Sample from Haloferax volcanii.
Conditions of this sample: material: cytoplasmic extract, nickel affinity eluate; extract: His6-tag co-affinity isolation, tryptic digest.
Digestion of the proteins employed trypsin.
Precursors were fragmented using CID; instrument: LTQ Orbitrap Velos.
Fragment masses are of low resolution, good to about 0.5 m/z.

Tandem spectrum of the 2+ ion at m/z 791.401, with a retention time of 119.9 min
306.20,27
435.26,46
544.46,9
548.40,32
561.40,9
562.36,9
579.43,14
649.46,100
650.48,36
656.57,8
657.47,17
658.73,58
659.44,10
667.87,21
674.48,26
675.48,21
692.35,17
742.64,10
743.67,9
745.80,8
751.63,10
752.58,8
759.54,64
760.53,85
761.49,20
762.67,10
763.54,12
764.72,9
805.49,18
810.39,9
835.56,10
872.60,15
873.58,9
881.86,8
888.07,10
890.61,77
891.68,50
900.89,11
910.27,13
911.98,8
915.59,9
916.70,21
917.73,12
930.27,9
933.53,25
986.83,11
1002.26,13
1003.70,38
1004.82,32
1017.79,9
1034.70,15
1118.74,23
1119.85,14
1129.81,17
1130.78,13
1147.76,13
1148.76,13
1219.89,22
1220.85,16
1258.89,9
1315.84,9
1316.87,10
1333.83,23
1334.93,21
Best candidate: TFNTDLLQTLEMR
Confidence: 0.99
PTMs: none
Molecular formula: C68H112N18O23S
Calculated mass: 1580.7868 Da
Explained intensity: 59%
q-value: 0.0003
Interpreted peaks: 306.20 y2 | 435.26 y3 | 548.40 y4 | 561.40 b5-H2O | 579.43 b5 | 649.46 y5 | 650.48 y5 isotope | 674.48 b6-H2O | 692.35 b6 | 760.53 y6-NH3 | 761.49 y6-NH3 isotope | 805.49 b7 | 872.60 y7-H2O | 890.61 y7 | 891.68 y7 isotope | 915.59 b8-H2O | 933.53 b8 | 1003.70 y8 | 1034.70 b9 | 1118.74 y9 | 1119.85 y9 isotope | 1147.76 b10 | 1219.89 y10 | 1220.85 y10 isotope | 1333.83 y11 | 1334.93 y11 isotope